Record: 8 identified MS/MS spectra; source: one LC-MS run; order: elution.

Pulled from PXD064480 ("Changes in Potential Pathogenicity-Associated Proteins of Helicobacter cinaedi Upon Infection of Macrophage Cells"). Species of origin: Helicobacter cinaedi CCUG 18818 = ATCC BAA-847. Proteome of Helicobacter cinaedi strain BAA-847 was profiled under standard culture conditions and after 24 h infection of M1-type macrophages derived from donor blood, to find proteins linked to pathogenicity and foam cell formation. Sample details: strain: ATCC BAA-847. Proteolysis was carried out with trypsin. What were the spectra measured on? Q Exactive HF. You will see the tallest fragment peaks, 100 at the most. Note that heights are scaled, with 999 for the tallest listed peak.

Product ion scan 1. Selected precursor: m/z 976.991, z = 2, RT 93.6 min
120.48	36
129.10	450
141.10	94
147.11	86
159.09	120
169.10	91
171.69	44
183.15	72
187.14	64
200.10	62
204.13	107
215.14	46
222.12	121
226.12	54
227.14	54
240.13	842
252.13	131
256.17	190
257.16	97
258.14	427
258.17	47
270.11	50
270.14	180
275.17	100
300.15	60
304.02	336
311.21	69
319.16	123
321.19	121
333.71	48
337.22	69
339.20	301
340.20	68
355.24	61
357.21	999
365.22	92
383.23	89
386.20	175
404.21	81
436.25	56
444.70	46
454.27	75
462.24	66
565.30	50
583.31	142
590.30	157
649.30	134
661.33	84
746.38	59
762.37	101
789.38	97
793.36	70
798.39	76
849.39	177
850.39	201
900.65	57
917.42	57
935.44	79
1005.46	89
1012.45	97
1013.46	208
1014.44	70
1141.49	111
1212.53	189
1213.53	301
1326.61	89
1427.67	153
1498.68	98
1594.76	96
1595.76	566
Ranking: {"EKVPATIAEYGMAWEQK via the M+2 peak": "99%"}
Species: Helicobacter cinaedi
Assigned peaks: 147.11 (y1); 275.17 (y2); 404.21 (y3); 590.30 (y4); 661.33 (y5); 849.39 (y7); 1012.45 (y8); 1141.49 (y9); 1212.53 (y10); 1594.76 (y14); 258.14 (b2); 357.21 (b3); 454.27 (b4); 129.10 (y1-H2O); 257.16 (y2-H2O); 386.20 (y3-H2O); 240.13 (b2-H2O); 339.20 (b3-H2O); 436.25 (b4-H2O); 141.10 (internal PA-CO); 169.10 (internal PA); 187.14 (internal TI-CO); 215.14 (internal TI); 252.13 (internal PAT-H2O); 270.14 (internal PAT); 583.31 (internal PATIAE); 159.09 (immonium W); 850.39 (y7+i); 1013.46 (y8+i); 1213.53 (y10+i); 1595.76 (y14+i)

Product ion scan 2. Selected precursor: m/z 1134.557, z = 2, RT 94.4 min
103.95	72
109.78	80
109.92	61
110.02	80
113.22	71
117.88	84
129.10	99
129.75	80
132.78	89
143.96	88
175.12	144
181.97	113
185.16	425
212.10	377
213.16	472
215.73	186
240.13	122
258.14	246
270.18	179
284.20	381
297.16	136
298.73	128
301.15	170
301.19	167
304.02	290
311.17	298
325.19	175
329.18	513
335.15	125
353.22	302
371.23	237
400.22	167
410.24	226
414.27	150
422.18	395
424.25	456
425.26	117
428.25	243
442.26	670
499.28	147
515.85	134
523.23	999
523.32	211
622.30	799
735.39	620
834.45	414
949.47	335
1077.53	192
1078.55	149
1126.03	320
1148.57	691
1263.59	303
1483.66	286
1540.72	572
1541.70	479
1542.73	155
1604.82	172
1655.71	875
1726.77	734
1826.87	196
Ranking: {"VIASAVAN(deam)GGYDAQDVIVTSC(cam)R via the M+1 peak": "90%"}
Species: Helicobacter cinaedi
Assigned peaks: 175.12 (y1); 335.15 (y2); 422.18 (y3); 523.23 (y4); 622.30 (y5); 735.39 (y6); 834.45 (y7); 949.47 (y8); 1077.53 (y9); 1148.57 (y10); 1263.59 (y11); 1540.72 (y14); 1655.71 (y15); 1726.77 (y16); 213.16 (b2); 284.20 (b3); 371.23 (b4); 442.26 (b5); 353.22 (b4-H2O); 424.25 (b5-H2O); 523.32 (b6-H2O); 185.16 (a2); 414.27 (a5); 240.13 (internal SAV-H2O); 258.14 (internal SAV); 329.18 (internal ASAV)

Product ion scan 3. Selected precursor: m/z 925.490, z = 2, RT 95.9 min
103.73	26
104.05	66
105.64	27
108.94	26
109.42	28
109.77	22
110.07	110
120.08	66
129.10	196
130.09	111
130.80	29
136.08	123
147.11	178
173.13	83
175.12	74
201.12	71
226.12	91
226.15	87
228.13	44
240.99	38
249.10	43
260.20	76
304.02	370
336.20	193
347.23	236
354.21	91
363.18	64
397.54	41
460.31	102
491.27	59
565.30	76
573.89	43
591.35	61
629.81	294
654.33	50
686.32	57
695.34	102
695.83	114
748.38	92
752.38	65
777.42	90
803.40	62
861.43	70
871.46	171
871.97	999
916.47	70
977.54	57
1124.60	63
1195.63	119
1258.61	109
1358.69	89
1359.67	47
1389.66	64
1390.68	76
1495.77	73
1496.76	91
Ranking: {"KPQHYAFSLGEMISLK via the M+1 peak": "95%"}
Species: Helicobacter cinaedi
Assigned peaks: 147.11 (y1); 260.20 (y2); 347.23 (y3); 460.31 (y4); 591.35 (y5); 777.42 (y7); 977.54 (y9); 1124.60 (y10); 1195.63 (y11); 1358.69 (y12); 1495.77 (y13); 748.38 (y13(2+)); 226.15 (b2); 354.21 (b3); 491.27 (b4); 654.33 (b5); 565.30 (b10(2+)); 1258.61 (b11); 629.81 (b11(2+)); 1389.66 (b12); 695.34 (b12(2+)); 129.10 (y1-H2O); 130.09 (y1-NH3); 803.40 (y14-H2O(2+)); 336.20 (b3-H2O); 686.32 (b12-H2O(2+)); 916.47 (parent-NH3(2+)); 173.13 (internal SL-CO); 201.12 (internal SL); 226.12 (internal PQ); 363.18 (internal PQH); 104.05 (immonium M); 110.07 (immonium H); 120.08 (immonium F); 136.08 (immonium Y); 695.83 (b12(2+)+i)

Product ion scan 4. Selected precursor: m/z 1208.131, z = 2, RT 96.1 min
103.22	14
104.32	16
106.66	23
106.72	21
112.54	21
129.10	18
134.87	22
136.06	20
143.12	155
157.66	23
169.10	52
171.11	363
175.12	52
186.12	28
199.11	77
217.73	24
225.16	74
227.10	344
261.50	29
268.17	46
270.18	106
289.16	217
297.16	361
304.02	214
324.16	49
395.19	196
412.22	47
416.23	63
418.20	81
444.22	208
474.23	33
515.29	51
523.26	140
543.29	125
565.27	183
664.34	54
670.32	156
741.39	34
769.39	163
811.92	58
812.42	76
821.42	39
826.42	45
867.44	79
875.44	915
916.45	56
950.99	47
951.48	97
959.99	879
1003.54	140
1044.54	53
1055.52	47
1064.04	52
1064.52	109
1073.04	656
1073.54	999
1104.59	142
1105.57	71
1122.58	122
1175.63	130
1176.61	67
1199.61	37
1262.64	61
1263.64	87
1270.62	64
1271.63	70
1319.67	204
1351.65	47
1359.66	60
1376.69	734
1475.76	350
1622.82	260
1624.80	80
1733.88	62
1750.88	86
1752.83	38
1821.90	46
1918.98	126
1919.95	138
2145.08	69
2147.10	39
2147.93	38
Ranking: {"AVVPEPAQFVGGSATKPNVFEGGR via the M+1 peak": "99%"}
Species: Helicobacter cinaedi
Assigned peaks: 175.12 (y1); 289.16 (y3); 418.20 (y4); 565.27 (y5); 664.34 (y6); 875.44 (y8); 1003.54 (y9); 1104.59 (y10); 1175.63 (y11); 1262.64 (y12); 1319.67 (y13); 1376.69 (y14); 1475.76 (y15); 1622.82 (y16); 811.92 (y16(2+)); 1750.88 (y17); 1918.98 (y19); 959.99 (y19(2+)); 2145.08 (y21); 1073.04 (y21(2+)); 1122.58 (y22(2+)); 171.11 (b2); 270.18 (b3); 1359.66 (y14-NH3); 950.99 (y19-H2O(2+)); 951.48 (y19-NH3(2+)); 1064.04 (y21-H2O(2+)); 1064.52 (y21-NH3(2+)); 1733.88 (b18-NH3); 867.44 (b18-NH3(2+)); 143.12 (a2); 169.10 (internal PA); 199.11 (internal PE-CO); 227.10 (internal PE); 297.16 (internal PAQ); 324.16 (internal PEP); 395.19 (internal PEPA); 444.22 (internal PAQF); 543.29 (internal PAQFV); 670.32 (internal PEPAQF); 812.42 (y16(2+)+i); 1073.54 (y21(2+)+i); 1263.64 (y12+i)

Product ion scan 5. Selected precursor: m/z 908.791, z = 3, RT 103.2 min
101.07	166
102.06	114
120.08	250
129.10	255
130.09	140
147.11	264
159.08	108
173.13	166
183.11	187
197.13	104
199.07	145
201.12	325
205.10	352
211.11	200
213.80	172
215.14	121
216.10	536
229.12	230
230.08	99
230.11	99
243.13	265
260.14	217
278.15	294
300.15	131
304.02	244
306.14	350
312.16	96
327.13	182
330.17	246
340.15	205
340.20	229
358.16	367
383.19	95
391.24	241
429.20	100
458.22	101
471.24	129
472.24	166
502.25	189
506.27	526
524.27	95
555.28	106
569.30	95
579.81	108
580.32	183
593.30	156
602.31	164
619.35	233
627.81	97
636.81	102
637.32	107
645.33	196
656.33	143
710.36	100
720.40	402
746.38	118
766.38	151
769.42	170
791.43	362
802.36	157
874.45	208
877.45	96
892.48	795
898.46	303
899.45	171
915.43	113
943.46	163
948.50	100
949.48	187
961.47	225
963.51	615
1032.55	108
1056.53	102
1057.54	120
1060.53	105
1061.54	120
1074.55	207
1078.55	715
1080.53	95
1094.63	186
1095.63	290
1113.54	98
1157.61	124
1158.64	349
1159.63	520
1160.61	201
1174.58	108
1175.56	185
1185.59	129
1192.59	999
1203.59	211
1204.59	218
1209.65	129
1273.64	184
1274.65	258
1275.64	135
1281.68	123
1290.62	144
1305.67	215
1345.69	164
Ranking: {"FGTPNKTQSLESQLNN(deam)ATATIDIMK via the M+1 peak": "85%"}
Species: Helicobacter cinaedi
Assigned peaks: 147.11 (y1); 278.15 (y2); 391.24 (y3); 506.27 (y4); 619.35 (y5); 720.40 (y6); 791.43 (y7); 892.48 (y8); 963.51 (y9); 1078.55 (y10); 1192.59 (y11); 1305.67 (y12); 205.10 (b2); 306.14 (b3); 645.33 (b6); 746.38 (b7); 874.45 (b8); 961.47 (b9); 1074.55 (b10); 1203.59 (b11); 602.31 (b11(2+)); 1290.62 (b12); 129.10 (y1-H2O); 130.09 (y1-NH3); 260.14 (y2-H2O); 1060.53 (y10-H2O); 1174.58 (y11-H2O); 1175.56 (y11-NH3); 943.46 (b9-H2O); 472.24 (b9-H2O(2+)); 1056.53 (b10-H2O); 1057.54 (b10-NH3); 1185.59 (b11-H2O); 593.30 (b11-H2O(2+)); 636.81 (b12-H2O(2+)); 159.08 (internal GT); 173.13 (internal SL-CO); 183.11 (internal SL-H2O); 197.13 (internal TI-H2O); 201.12 (internal SL); 215.14 (internal TI); 216.10 (internal QS); 229.12 (internal ID); 230.08 (internal NN(deam)); 230.11 (internal TQ); 243.13 (internal LE); 312.16 (internal SLE-H2O); 330.17 (internal SLE); 340.20 (internal PNK); 458.22 (internal QSLE); 569.30 (internal PNKTQ); 656.33 (internal PNKTQS); 101.07 (immonium Q); 102.06 (immonium E); 120.08 (immonium F); 1061.54 (y10-H2O+i); 1204.59 (b11+i)

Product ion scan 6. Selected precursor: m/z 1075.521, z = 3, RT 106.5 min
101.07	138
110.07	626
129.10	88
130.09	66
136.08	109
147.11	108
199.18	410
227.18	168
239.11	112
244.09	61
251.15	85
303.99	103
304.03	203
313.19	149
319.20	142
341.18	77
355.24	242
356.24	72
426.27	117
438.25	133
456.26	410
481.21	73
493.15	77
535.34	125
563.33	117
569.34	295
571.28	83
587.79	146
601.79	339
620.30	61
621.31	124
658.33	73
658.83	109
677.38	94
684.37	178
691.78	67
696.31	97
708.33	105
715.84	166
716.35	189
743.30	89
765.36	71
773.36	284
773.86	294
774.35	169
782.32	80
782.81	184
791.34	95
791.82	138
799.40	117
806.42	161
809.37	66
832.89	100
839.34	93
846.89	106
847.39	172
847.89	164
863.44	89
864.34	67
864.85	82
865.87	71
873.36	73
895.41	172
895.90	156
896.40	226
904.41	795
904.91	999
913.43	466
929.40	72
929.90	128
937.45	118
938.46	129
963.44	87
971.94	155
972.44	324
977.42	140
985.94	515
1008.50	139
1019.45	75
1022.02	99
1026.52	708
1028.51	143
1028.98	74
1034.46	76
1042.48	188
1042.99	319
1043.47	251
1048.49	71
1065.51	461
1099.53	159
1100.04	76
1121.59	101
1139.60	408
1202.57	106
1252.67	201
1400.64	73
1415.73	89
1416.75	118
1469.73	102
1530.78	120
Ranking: {"LIQAHNEMQHIDDFDYLIINDDIHTAK via the M+2 peak": "99%"}
Species: Helicobacter cinaedi
Assigned peaks: 147.11 (y1); 319.20 (y3); 456.26 (y4); 569.34 (y5); 684.37 (y6); 799.40 (y7); 913.43 (y8); 1026.52 (y9); 1139.60 (y10); 1252.67 (y11); 1530.78 (y13); 227.18 (b2); 355.24 (b3); 426.27 (b4); 563.33 (b5); 677.38 (b6); 806.42 (b7); 937.45 (b8); 1065.51 (b9); 1202.57 (b10); 601.79 (b10(2+)); 658.33 (b11(2+)); 715.84 (b12(2+)); 773.36 (b13(2+)); 846.89 (b14(2+)); 904.41 (b15(2+)); 985.94 (b16(2+)); 1042.48 (b17(2+)); 129.10 (y1-H2O); 130.09 (y1-NH3); 438.25 (y4-H2O); 1008.50 (y9-H2O); 1121.59 (y10-H2O); 1048.49 (b9-NH3); 895.41 (b15-H2O(2+)); 895.90 (b15-NH3(2+)); 977.42 (b16-NH3(2+)); 199.18 (a2); 535.34 (a5); 239.11 (internal HT); 244.09 (internal NE); 251.15 (internal HI); 313.19 (internal IQA); 481.21 (internal HIDD); 493.15 (internal DDFD); 101.07 (immonium Q); 110.07 (immonium H); 136.08 (immonium Y); 658.83 (b11(2+)+i); 773.86 (b13(2+)+i); 847.39 (b14(2+)+i); 896.40 (b15-NH3(2+)+i); 904.91 (b15(2+)+i); 1042.99 (b17(2+)+i)

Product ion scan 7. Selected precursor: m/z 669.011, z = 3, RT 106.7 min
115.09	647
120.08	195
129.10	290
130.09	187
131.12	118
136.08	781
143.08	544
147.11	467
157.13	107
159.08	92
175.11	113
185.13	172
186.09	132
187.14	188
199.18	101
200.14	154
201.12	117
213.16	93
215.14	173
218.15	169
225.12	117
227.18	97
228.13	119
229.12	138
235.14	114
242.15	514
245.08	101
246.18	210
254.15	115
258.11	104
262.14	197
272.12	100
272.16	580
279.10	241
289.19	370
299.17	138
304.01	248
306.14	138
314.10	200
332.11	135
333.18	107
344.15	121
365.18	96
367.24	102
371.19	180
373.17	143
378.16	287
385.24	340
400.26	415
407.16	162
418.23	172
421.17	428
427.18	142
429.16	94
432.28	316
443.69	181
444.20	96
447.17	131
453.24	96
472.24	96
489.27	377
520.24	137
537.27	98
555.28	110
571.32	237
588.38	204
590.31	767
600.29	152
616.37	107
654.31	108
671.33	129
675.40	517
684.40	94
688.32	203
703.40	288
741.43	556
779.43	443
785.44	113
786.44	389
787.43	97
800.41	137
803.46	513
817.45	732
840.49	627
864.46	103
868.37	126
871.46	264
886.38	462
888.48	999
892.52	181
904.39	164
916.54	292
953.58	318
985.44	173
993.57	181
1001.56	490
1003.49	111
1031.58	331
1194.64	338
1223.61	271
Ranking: {"IQETTDESVIANLTAEAAK via the M+1 peak": "99%"}
Species: Helicobacter cinaedi
Assigned peaks: 147.11 (y1); 218.15 (y2); 289.19 (y3); 418.23 (y4); 489.27 (y5); 590.31 (y6); 703.40 (y7); 817.45 (y8); 888.48 (y9); 1001.56 (y10); 242.15 (b2); 371.19 (b3); 472.24 (b4); 688.32 (b6); 904.39 (b8); 129.10 (y1-H2O); 130.09 (y1-NH3); 200.14 (y2-H2O); 201.12 (y2-NH3); 272.16 (y3-NH3); 800.41 (y8-NH3); 871.46 (y9-NH3); 225.12 (b2-NH3); 555.28 (b5-H2O); 886.38 (b8-H2O); 985.44 (b9-H2O); 272.12 (internal AEA); 299.17 (internal IAN); 314.10 (internal DES-H2O); 332.11 (internal DES); 373.17 (internal TAEA); 447.17 (internal ETTD)

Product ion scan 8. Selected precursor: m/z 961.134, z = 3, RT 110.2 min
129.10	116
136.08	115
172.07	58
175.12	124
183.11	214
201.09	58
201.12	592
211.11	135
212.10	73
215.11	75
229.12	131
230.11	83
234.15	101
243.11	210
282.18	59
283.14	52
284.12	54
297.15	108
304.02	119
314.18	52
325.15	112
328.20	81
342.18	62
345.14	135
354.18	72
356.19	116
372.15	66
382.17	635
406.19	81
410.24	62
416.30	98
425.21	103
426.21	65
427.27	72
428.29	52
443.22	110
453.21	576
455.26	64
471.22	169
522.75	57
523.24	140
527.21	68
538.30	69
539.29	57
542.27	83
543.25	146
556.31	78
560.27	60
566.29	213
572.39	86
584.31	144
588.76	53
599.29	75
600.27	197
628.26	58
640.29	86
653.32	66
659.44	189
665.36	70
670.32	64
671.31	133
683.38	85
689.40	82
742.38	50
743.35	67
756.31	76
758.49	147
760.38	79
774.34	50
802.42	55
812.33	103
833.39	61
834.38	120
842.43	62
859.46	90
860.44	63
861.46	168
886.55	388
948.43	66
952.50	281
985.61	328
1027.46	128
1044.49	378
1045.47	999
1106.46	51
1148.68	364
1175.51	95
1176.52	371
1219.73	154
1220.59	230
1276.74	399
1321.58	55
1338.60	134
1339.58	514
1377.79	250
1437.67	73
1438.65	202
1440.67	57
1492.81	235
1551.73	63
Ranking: {"EVGGGAIVSLSSTGNLVYMPNYAGHGN(deam)SK via the M+1 peak": "90%"}
Species: Helicobacter cinaedi
Assigned peaks: 234.15 (y2); 406.19 (y4); 543.25 (y5); 600.27 (y6); 671.31 (y7); 834.38 (y8); 948.43 (y9); 1045.47 (y10); 523.24 (y10(2+)); 1176.52 (y11); 588.76 (y11(2+)); 1339.58 (y12); 1438.65 (y13); 1551.73 (y14); 833.39 (y15(2+)); 229.12 (b2); 471.22 (b6); 584.31 (b7); 683.38 (b8); 129.10 (y1-H2O); 1027.46 (y10-H2O); 1321.58 (y12-H2O); 211.11 (b2-H2O); 325.15 (b4-H2O); 382.17 (b5-H2O); 453.21 (b6-H2O); 566.29 (b7-H2O); 665.36 (b8-H2O); 952.50 (b11-H2O); 201.12 (a2); 443.22 (a6); 556.31 (a7); 172.07 (internal GN); 212.10 (internal PN); 243.11 (internal GGGA); 640.29 (internal PNYAGH); 136.08 (immonium Y)